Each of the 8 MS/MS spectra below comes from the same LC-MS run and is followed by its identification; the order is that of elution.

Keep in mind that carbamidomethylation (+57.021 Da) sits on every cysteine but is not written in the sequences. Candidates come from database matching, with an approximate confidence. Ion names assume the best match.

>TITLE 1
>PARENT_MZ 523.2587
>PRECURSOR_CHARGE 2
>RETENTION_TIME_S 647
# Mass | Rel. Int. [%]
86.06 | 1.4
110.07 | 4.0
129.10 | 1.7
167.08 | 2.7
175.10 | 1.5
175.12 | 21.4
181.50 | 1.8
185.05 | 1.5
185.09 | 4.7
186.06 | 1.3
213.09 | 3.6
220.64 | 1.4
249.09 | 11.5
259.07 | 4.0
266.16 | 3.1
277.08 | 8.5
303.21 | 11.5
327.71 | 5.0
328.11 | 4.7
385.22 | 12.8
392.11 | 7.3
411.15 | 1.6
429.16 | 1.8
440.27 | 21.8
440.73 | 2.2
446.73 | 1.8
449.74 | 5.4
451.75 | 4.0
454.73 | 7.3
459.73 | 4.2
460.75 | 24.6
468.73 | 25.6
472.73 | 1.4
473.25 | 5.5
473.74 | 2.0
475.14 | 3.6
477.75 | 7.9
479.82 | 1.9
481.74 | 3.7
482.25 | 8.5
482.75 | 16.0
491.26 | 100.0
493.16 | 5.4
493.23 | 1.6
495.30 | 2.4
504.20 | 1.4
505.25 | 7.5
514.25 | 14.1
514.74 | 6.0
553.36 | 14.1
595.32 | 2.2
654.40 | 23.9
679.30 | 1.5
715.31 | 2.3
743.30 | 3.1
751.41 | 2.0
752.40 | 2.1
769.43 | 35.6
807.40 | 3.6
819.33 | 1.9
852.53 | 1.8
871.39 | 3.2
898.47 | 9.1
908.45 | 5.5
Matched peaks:
H immonium	110.07
y1	175.12
b2-CH4SO	213.09
a2	249.09
b2-H2O	259.07
HK internal	266.16
b2	277.08
y2	303.21
y5 2+	327.71
b3-CH4SO	328.11
y6 2+	385.22
b3	392.11
b4-CH4SO	429.16
y3	440.27
y7-H2O 2+	440.73
y7 2+	449.74
b4-H2O	475.14
prec-CH4SO 2+	491.26
b4	493.16
prec-H2O 2+	514.25
prec-NH3 2+	514.74
y4	553.36
y5	654.40
a6	715.31
b6	743.30
y6-H2O	751.41
y6-NH3	752.40
y6	769.43
b7-CH4SO	807.40
b7	871.39
y7	898.47
Suggested sequence: M[Oxidation]EDTLHKR
P(correct): 99%
Chemical formula: C42H72N14O15S; Monoisotopic mass: 1044.5022 Da

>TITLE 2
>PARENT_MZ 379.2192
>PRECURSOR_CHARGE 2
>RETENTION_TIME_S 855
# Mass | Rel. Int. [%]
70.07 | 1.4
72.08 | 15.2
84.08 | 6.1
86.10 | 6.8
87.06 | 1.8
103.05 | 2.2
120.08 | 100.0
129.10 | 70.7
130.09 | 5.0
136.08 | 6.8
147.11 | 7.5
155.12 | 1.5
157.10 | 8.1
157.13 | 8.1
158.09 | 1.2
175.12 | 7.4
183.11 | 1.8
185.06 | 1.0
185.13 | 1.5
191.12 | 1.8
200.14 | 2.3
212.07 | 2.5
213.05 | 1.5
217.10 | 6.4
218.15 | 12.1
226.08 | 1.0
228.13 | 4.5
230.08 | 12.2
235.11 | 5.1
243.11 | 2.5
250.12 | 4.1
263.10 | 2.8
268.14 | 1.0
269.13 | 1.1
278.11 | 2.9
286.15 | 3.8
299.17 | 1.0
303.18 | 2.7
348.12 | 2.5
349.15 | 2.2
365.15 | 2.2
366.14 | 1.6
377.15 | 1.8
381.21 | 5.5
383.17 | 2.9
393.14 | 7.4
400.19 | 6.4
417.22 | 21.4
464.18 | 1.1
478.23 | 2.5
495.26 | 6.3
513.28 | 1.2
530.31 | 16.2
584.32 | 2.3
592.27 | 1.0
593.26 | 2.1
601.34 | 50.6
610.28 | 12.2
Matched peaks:
V immonium	72.08
L/I immonium	86.10
N immonium	87.06
a2	129.10
b2	157.10
AL-CO internal	157.13
y1-NH3	158.09
y1	175.12
AL internal	185.13
a3	200.14
b3	228.13
NQ internal	243.11
y2-NH3	286.15
ALN internal	299.17
y2	303.18
y3-NH3	400.19
y3	417.22
y4-NH3	513.28
y4	530.31
y5-NH3	584.32
y5	601.34
Suggested sequence: GVALNQR
P(correct): 99%
Chemical formula: C31H56N12O10; Monoisotopic mass: 756.4242 Da

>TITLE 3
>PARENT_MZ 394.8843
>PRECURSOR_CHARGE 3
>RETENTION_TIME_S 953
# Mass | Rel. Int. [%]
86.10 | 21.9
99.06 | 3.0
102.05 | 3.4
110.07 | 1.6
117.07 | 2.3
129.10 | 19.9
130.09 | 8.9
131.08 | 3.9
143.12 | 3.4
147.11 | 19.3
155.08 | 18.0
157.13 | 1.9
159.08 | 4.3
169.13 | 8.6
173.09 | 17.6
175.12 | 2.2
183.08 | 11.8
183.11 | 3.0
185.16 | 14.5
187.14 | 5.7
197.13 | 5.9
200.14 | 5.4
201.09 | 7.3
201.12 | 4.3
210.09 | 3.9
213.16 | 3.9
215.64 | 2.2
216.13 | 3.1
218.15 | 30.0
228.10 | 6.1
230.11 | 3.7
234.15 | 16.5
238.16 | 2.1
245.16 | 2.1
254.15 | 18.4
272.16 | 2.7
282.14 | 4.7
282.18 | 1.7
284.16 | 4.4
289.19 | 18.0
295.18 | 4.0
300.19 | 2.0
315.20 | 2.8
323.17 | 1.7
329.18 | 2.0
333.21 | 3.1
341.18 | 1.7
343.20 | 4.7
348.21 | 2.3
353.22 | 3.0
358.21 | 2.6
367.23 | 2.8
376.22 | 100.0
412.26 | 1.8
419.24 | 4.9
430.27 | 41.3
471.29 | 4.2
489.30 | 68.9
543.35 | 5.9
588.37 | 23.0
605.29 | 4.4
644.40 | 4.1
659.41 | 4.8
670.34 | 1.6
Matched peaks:
L/I immonium	86.10
H immonium	110.07
y1	175.12
a3	315.20
b3	343.20
y3	419.24
y5	670.34
Suggested sequence: VKDGINHPFR
P(correct): 90%
Chemical formula: C53H83N17O14; Monoisotopic mass: 1181.6305 Da; Species: Pisum sativum
Probable second peptide in the scan: EAVISAAK (2+), giving y1 147.11, b2 201.09, y2 218.15, y3 289.19, y4 376.22, y5 489.30, y6 588.37, y7 659.41

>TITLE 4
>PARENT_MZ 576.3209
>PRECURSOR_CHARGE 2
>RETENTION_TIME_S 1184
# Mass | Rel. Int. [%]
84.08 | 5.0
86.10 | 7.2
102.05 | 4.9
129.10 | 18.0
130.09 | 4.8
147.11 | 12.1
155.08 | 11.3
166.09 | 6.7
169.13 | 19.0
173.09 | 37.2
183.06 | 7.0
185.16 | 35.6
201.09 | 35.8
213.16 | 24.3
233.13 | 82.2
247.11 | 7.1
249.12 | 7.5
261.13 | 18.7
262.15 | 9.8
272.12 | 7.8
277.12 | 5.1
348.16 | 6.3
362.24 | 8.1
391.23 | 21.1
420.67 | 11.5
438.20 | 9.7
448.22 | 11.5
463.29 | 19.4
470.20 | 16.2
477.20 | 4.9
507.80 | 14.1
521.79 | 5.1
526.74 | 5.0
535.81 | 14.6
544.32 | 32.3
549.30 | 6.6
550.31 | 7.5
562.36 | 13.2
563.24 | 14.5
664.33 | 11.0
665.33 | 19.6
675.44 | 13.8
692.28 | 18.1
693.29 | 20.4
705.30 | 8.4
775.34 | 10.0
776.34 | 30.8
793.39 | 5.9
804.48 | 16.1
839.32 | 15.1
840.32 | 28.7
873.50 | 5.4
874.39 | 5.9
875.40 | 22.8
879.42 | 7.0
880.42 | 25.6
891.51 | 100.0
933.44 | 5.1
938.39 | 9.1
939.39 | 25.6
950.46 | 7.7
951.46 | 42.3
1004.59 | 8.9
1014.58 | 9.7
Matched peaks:
K-NH3 immonium	84.08
L/I immonium	86.10
E immonium	102.05
y1-H2O	129.10
y1-NH3	130.09
y1	147.11
a2	233.13
b2	261.13
b3	348.16
y3	362.24
y4	463.29
b4	477.20
prec-CH4SO 2+	544.32
y5	562.36
y6	675.44
y7	804.48
y8-H2O	873.50
y8	891.51
y9	1004.59
Suggested sequence: M[Oxidation]ISELVTSKK
P(correct): 99%
Chemical formula: C49H90N12O17S; Monoisotopic mass: 1150.6268 Da; Species: Pisum sativum

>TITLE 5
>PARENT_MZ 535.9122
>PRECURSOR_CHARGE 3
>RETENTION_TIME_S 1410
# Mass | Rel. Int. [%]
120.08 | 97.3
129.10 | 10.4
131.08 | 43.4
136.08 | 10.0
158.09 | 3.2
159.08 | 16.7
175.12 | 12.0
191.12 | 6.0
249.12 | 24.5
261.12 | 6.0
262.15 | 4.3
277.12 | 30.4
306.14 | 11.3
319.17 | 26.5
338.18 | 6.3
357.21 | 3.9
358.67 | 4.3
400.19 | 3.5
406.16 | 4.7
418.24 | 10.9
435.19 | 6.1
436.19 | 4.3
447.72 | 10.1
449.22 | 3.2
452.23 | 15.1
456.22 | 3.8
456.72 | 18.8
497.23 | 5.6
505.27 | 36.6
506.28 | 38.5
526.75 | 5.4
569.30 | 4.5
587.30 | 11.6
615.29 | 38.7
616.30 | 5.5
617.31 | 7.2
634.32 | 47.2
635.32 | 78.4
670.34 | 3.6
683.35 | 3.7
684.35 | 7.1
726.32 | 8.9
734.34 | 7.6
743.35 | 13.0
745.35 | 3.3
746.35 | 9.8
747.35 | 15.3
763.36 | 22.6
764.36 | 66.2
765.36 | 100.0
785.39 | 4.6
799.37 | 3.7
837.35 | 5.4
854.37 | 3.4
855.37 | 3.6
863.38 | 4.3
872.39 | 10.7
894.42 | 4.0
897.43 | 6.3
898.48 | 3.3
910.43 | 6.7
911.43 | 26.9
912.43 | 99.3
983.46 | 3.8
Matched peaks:
Y immonium	136.08
y1-NH3	158.09
y1	175.12
y2	338.18
b3	357.21
b6-H2O 2+	358.67
y3	452.23
b5-H2O	569.30
b5	587.30
y4	615.29
b6-CH4SO	670.34
y5-NH3	726.32
b6	734.34
y5	743.35
y6-H2O	854.37
y6-NH3	855.37
b7	863.38
y6	872.39
Suggested sequence: KLDTEM[Oxidation]EQYNYR
P(correct): 90%
Chemical formula: C68H104N18O25S; Monoisotopic mass: 1604.7141 Da; Species: Pisum sativum
Probable second peptide in the scan: SAFEESVGSR (2+), giving b2 159.08, y2 262.15, b3 306.14, y3 319.17, y4 418.24, y5 505.27, y6 634.32, y7 763.36, y8 910.43

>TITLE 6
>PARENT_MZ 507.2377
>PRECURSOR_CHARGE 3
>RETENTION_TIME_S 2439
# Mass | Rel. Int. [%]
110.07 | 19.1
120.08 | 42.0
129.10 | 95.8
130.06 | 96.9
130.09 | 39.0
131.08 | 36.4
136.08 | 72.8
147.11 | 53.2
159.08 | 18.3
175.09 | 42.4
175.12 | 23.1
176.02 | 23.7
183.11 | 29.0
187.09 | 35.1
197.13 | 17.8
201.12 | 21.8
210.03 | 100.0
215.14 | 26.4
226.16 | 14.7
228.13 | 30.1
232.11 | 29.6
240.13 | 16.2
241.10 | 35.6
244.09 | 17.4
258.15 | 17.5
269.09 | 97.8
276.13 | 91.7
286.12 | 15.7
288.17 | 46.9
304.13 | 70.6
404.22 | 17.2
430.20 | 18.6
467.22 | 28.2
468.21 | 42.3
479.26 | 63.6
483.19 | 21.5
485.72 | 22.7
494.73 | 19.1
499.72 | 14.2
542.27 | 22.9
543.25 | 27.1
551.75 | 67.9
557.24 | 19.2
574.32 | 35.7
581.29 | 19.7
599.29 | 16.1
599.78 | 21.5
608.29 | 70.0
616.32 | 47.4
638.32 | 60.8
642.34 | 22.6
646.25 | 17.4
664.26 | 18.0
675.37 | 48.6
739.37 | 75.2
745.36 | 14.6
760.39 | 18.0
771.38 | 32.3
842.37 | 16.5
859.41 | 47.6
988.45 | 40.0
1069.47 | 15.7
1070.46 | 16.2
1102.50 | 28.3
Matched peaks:
y1-H2O	129.10
y1-NH3	130.09
a2	131.08
Y immonium	136.08
y1	147.11
b2	159.08
y4-CH4SO	404.22
y4	468.21
y6-CH4SO	574.32
y5	581.29
y6	638.32
b7-H2O	664.26
y7-CH4SO	675.37
y7	739.37
Suggested sequence: SADGSTYVTGLSM[Oxidation]SK
P(correct): 90%
Chemical formula: C62H102N16O26S; Monoisotopic mass: 1518.6872 Da; Species: Pisum sativum

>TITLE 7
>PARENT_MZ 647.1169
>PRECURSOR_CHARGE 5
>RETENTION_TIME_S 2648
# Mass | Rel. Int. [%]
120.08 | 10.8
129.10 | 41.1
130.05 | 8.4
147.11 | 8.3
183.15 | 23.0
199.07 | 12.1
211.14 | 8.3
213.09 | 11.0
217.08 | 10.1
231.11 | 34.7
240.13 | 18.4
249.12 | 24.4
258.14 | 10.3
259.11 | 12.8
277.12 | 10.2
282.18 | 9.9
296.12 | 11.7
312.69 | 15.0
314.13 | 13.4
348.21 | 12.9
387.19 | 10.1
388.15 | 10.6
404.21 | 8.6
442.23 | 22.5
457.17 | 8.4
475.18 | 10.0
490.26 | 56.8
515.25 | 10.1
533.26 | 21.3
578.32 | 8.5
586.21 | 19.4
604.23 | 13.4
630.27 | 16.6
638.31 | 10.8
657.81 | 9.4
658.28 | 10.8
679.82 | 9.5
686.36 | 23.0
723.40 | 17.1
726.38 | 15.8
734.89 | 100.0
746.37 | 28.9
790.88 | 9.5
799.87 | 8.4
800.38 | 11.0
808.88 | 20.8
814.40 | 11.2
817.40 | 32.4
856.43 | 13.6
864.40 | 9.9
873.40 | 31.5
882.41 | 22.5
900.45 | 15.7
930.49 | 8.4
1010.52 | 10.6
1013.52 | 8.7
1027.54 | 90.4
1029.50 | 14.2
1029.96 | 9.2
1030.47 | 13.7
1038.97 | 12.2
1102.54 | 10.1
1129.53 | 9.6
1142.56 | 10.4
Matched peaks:
F immonium	120.08
y1-H2O	129.10
y1	147.11
PI-CO internal	183.15
ES-H2O internal	199.07
PI internal	211.14
PD internal	213.09
ES internal	217.08
a2	249.12
y2-H2O	258.14
b2-H2O	259.11
b2	277.12
PIA internal	282.18
EPS-H2O internal	296.12
EPS internal	314.13
y3-NH3	387.19
b3-H2O	388.15
y3	404.21
PSEK internal	442.23
b4-H2O	475.18
y13 3+	490.26
y4-H2O	515.25
y4	533.26
y10 2+	578.32
b5-H2O	604.23
y5-NH3	630.27
b11-H2O 2+	657.81
y12 2+	686.36
y13-NH3 2+	726.38
y13 2+	734.89
y6	746.37
y7-NH3	800.38
b15-H2O 2+	808.88
y7	817.40
y16 2+	856.43
b16-H2O 2+	873.40
b16 2+	882.41
b25 3+	900.45
y8	930.49
y9-NH3	1010.52
y9	1027.54
b19-H2O 2+	1029.96
b19 2+	1038.97
b9-H2O	1102.54
Suggested sequence: EFESELKKEPDSTGGEPSEKPIAVNEQEK
P(correct): 90%
Chemical formula: C138H219N35O54; Monoisotopic mass: 3230.5467 Da; Species: Pisum sativum

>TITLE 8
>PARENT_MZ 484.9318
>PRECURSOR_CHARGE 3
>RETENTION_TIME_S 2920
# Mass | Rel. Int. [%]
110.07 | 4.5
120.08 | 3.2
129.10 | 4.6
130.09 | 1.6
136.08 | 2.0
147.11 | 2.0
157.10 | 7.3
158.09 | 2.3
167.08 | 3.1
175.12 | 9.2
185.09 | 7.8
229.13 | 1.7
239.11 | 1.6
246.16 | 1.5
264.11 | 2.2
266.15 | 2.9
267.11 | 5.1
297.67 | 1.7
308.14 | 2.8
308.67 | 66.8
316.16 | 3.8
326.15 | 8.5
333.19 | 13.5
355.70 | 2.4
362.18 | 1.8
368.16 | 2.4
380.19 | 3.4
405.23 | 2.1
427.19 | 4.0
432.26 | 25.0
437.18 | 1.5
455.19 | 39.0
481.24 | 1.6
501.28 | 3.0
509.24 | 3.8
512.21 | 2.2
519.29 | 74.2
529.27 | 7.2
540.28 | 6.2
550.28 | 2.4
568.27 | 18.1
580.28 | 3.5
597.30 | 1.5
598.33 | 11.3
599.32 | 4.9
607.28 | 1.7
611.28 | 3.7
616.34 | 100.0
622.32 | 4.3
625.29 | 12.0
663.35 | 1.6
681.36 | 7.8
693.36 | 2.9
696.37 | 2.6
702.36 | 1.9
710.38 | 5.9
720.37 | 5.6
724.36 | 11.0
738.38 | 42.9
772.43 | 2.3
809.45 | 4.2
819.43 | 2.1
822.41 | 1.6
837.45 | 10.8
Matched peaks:
H immonium	110.07
GV-CO internal	129.10
GV internal	157.10
y1-NH3	158.09
PS-H2O internal	167.08
y1	175.12
PS internal	185.09
y2-NH3	229.13
TH internal	239.11
y2	246.16
HE internal	267.11
b3-H2O	308.14
y6 2+	308.67
y3-NH3	316.16
b3	326.15
y3	333.19
HEI-H2O internal	362.18
THE internal	368.16
HEI internal	380.19
a4	427.19
y4	432.26
b4-H2O	437.18
b4	455.19
THEI internal	481.24
y5-H2O	501.28
y5	519.29
a5	540.28
b5	568.27
y6-H2O	598.33
y6-NH3	599.32
y6	616.34
b6-H2O	663.35
b6	681.36
a7	710.38
b7-H2O	720.37
b7	738.38
y8	772.43
a8	809.45
b8-H2O	819.43
b8	837.45
Suggested sequence: STHEILGVPSVSAR
P(correct): 99%
Chemical formula: C62H105N19O21; Monoisotopic mass: 1451.7732 Da; Species: Pisum sativum

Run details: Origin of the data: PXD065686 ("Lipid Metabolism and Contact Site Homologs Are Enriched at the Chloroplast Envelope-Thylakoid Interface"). Sample source (organism): Lathyrus oleraceus. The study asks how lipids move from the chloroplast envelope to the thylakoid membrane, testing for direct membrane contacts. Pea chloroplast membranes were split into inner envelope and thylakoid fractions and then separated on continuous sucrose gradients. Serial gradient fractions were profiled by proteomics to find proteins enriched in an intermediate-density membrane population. Digestion was done with trypsin. MS used: Orbitrap Eclipse.